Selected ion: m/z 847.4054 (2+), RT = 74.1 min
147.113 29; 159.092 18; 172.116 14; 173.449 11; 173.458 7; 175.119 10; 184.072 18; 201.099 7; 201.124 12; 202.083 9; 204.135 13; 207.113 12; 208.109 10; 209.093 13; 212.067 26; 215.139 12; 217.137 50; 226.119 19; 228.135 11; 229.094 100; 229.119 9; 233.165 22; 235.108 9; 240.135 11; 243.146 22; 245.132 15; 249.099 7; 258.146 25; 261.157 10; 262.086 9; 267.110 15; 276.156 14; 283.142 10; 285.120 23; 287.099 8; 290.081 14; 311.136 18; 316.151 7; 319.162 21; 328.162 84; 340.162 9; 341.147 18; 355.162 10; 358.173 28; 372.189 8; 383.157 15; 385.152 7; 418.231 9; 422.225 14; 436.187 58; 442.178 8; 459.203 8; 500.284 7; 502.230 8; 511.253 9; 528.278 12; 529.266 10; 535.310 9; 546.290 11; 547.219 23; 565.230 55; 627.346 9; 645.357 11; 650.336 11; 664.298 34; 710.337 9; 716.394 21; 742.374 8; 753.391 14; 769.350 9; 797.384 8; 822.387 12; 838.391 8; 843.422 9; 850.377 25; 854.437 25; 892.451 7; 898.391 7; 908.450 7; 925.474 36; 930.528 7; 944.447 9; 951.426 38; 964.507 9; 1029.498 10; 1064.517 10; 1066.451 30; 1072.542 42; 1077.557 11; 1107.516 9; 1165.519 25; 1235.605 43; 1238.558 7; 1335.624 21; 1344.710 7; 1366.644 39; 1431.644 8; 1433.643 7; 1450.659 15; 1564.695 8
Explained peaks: 147.113 (y1); 201.099 (a2); 212.067 (b2-NH3); 229.094 (b2); 258.146 (y2-H2O); 276.156 (y2); 311.136 (b3-NH3); 328.162 (b3); 442.178 (b4-NH3); 459.203 (b4); 753.391 (y6); 854.437 (y7); 908.450 (y8-NH3); 925.474 (y8); 1072.542 (y9); 1235.605 (y10); 1366.644 (y11)
Best match: NNVMYFATYTGREK (99%)
Molecular formula: C75H112N20O23S
Calculated mass: 1692.7930 Da
Precursor error: +1.9 ppm
Explained intensity: 31%
Cleavages seen: 9 of 13
Protein: Pyridoxamine 5'-phosphate oxidase family protein (pdxH, D5RES8)
Residues: 40-53
Protein's organism: Fusobacterium nucleatum
Neutral mass: 1692.796 Da
Order taken from the database: Y9-R12

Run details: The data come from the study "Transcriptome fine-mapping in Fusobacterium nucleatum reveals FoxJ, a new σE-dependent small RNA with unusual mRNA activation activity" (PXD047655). Species sampled: Fusobacterium nucleatum subsp. nucleatum ATCC 23726. The sample was digested using trypsin. MS2 spectra: HCD, acquired on Orbitrap Fusion.